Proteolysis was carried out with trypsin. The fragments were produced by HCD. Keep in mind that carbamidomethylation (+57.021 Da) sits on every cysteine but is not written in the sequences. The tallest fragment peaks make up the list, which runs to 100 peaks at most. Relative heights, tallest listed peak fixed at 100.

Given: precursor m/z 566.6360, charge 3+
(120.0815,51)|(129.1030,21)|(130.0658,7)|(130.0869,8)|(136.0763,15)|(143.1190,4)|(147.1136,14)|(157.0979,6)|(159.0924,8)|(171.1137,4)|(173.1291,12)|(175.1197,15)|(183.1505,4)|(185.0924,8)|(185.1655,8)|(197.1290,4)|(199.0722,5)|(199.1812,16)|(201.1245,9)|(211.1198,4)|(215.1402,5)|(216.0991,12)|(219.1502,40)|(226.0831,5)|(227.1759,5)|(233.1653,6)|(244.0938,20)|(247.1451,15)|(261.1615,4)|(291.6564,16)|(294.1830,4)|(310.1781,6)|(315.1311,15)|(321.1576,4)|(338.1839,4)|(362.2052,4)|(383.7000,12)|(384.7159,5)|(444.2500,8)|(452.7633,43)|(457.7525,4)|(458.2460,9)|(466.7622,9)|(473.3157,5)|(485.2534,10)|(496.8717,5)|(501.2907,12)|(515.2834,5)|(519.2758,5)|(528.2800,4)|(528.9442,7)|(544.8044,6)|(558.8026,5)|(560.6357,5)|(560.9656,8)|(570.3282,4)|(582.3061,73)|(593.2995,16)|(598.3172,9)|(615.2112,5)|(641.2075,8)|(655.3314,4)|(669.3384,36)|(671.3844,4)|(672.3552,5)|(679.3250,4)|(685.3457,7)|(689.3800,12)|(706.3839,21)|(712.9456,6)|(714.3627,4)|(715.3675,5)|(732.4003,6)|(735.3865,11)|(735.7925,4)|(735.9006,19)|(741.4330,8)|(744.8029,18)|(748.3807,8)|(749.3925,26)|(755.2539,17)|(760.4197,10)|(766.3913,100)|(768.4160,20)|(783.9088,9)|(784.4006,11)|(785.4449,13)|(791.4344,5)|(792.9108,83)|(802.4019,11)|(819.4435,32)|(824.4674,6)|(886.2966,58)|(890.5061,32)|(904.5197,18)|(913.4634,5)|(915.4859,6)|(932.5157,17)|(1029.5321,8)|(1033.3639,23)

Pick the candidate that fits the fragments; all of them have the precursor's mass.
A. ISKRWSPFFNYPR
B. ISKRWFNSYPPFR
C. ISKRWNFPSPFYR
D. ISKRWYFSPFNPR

Selected: C, ISKRWNFPSPFYR.

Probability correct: 99%
Peak assignments: y1 +R at 175.1197, y2 +Y at 338.1839, y3 +F at 485.2534, y4 +P at 582.3061, y4++ at 291.6564, y5 +S at 669.3384, y6 +P at 766.3913, y6++ at 383.7000, y7 +F at 913.4634, y10++ +RWN at 685.3457, y11++ +K at 749.3925, y12++ +S at 792.9108, y12+++ at 528.9442, b2 +IS at 201.1245, b6 at 785.4449, b7 +F at 932.5157, b7++ at 466.7622, b8++ +P at 515.2834, b9++ +S at 558.8026, y2-NH3 at 321.1576, y6-H2O at 748.3807, y12-H2O++ at 783.9088, y12-NH3++ at 784.4006, b6-NH3 at 768.4160, b6-NH3++ at 384.7159, b7-NH3 at 915.4859, b7-H2O++ at 457.7525, b7-NH3++ at 458.2460, b11-NH3++ at 672.3552, a2 at 173.1291, a7 at 904.5197, parent-H2O+++ at 560.6357, parent-NH3+++ at 560.9656, internal PS-CO at 157.0979, internal PS at 185.0924, immonium F at 120.0815, immonium Y at 136.0763, immonium W at 159.0924